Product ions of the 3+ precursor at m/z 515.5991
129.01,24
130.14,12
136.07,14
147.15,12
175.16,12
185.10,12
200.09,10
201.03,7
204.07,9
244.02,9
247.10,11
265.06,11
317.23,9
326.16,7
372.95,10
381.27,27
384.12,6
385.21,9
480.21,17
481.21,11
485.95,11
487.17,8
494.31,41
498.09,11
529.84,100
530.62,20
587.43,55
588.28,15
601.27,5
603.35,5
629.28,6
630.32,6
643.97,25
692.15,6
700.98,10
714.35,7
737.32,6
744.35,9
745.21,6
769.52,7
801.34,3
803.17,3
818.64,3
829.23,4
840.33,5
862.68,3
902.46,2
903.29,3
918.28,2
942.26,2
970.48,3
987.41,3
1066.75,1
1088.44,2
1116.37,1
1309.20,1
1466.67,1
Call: GSNLDAPEPYRLGR (confident, 99%)
Mods: none
Mass error: +0.8 ppm
Matched intensity: 49%
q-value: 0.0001
Neutral mass: 1543.775 Da
Order not shown by the fragments: G1-S2, P7-E8, P9-R11, L12-G13
Fragment ions:
- 136.07: imm(Y)
- 175.16: y1
- 244.02: b5++
- 381.27: y6++
- 494.31: y8++
- 529.84: y9++
- 587.43: y10++
- 601.27: b11++
- 643.97: y11++
- 700.98: y12++
- 744.35: y13++ or y6-NH3
- 970.48: y8-NH3
- 987.41: y8

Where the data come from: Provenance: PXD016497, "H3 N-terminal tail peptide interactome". Species: Xenopus laevis. Enzymatic digestion was performed using trypsin. Tandem mass spectra were obtained on Orbitrap Fusion by means of HCD fragmentation. Expect fragment mass errors of up to 0.5 m/z.